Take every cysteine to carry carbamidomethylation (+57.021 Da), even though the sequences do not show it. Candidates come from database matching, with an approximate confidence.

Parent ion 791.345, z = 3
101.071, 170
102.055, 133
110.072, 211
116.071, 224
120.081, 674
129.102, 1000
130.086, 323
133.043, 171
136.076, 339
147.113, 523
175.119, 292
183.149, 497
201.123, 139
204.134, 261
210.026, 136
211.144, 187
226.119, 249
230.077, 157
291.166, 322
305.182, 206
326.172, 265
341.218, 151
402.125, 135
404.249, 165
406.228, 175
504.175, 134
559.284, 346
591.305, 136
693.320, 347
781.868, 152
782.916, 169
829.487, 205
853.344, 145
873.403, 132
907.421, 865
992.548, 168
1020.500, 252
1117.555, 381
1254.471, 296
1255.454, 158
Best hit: DKSTNCFGDNDPIDVCEIGSK selected as M+1 - good, 85%
Protein: Inorganic pyrophosphatase 2, mitochondrial (PPA2, Q9H2U2) | Taxon: Homo sapiens | Precursor neutral mass: 2371.013 Da (M+1 peak)
Annotated peaks:
* 102.055 = E immonium
* 120.081 = F immonium
* 129.102 = y1-H2O
* 130.086 = y1-NH3
* 133.043 = C(cam) immonium
* 147.113 = y1
* 183.149 = internal-PI-CO
* 211.144 = internal-PI
* 226.119 = b2-H2O
* 230.077 = internal-DN
* 291.166 = y3
* 326.172 = internal-DPI
* 402.125 = internal-GDND
* 404.249 = y4
* 504.175 = internal-DVCE
* 559.284 = y10²⁺
* 693.320 = y6
* 853.344 = b7
* 907.421 = y8
* 1020.500 = y9
* 1117.555 = y10
* 1254.471 = b11

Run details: Species: Homo sapiens. The sample: strain: primary erythroid progenitor (CFU-E) cells; material: whole cell lysate; clinical group: healthy donor; treatment: unstimulated, growth factor deprived; method: label-free LC-MS/MS, Q Exactive. Cleavage enzyme: trypsin. Ions fragmented via HCD.